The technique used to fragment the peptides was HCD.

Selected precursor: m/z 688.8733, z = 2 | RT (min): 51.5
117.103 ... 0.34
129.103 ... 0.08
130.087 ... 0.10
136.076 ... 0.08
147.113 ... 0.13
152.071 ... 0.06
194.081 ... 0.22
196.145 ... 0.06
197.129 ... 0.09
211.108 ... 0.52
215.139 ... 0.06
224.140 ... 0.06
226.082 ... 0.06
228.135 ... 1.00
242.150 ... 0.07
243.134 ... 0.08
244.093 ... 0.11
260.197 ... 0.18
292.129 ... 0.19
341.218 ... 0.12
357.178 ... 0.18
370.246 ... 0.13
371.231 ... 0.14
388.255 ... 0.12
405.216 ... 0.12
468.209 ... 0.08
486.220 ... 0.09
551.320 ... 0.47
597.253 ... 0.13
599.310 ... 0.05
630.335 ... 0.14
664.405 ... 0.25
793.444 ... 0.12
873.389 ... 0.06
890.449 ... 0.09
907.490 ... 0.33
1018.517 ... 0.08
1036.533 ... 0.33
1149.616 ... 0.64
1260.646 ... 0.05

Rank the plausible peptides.
VQLENEIYQIK
Probability correct: 99%

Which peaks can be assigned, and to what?
- 129.103: y1-H2O
- 130.087: y1-NH3
- 136.076: Imm-Y
- 147.113: y1
- 211.108: b2-NH3
- 215.139: LE-CO internal
- 226.082: EN-H2O internal
- 228.135: b2
- 242.150: QL internal
- 243.134: LE internal
- 244.093: EN internal
- 260.197: y2
- 292.129: YQ internal
- 341.218: b3
- 357.178: LEN internal
- 370.246: y3-H2O
- 371.231: y3-NH3
- 388.255: y3
- 405.216: IYQ internal
- 486.220: LENE internal
- 551.320: y4
- 630.335: y10-H2O++
- 664.405: y5
- 793.444: y6
- 907.490: y7
- 1018.517: y8-H2O
- 1036.533: y8
- 1149.616: y9
- 1260.646: y10-NH3

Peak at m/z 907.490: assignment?
Ion: y7. m/z: 907.490. Corresponds to the last 7 residues (NEIYQIK), charge 1+.

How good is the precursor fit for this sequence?
The calculated m/z is 688.8746, so the error is -1.9 ppm.

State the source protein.
Pre-mRNA-splicing factor SPF27 (BCAS2, O75934), residues 200 to 210.